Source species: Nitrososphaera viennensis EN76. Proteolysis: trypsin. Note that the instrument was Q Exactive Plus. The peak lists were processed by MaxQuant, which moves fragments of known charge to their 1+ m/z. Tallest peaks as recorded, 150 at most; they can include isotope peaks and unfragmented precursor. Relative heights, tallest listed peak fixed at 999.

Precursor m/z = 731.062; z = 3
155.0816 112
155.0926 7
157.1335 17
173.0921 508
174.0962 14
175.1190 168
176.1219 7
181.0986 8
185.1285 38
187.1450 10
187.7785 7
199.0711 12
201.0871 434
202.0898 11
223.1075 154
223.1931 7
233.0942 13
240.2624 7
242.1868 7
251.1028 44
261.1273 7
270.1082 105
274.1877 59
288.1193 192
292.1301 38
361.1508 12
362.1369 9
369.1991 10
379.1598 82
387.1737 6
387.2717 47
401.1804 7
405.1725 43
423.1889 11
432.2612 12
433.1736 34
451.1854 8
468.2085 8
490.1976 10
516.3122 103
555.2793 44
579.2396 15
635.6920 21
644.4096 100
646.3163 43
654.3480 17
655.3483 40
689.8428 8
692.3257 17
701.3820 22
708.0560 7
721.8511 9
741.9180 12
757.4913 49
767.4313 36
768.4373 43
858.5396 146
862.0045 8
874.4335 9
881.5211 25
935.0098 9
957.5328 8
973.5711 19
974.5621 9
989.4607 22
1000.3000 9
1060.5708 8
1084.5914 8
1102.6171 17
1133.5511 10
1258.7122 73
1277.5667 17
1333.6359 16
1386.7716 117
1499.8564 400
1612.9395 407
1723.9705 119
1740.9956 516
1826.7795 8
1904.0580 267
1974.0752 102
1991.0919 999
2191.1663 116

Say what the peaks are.
y1 (175.1190) | y2 (274.1877) | y3 (387.2717) | y4 (516.3122) | y5 (644.4096) | y6 (757.4913) | y7 (858.5396) | y8 (973.5711) | y9 (1102.6171) | y10 (1258.7122) | y11 (1386.7716) | y12 (1499.8564) | y13 (1612.9395) | y14 (1740.9956) | y15 (1904.0580) | y16 (1991.0919) | y17(2+) (1060.5708) | b2 (201.0871) | b3 (288.1193) | b4 (451.1854) | b5 (579.2396) | b6 (692.3257) | b11 (1333.6359) | y9-18 (1084.5914) | y12-17(2+) (741.9180) | y14-17 (1723.9705) | y14-18(2+) (862.0045) | y16-17 (1974.0752) | b3-18 (270.1082) | b4-18 (433.1736) | a2 (173.0921) | a4 (423.1889) | p (2191.1663) | int(SY-28) (223.1075) | int(SY-18) (233.0942) | int(LK) (242.1868) | int(SY) (251.1028) | int(YQ) (292.1301) | int(SYQ-18) (361.1508) | int(SYQ) (379.1598) | int(RED) (401.1804) | a2 isotope (174.0962) | y1 isotope (176.1219) | b2 isotope (202.0898)

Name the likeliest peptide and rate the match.
AESYQILQREDTLKEIVR
Match probability: 0.99

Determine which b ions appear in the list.
b2, b3, b4, b5, b6 and b11.

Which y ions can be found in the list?
y1, y2, y3, y4, y5, y6, y7, y8, y9, y10, y11, y12, y13, y14, y15, y16 and y17.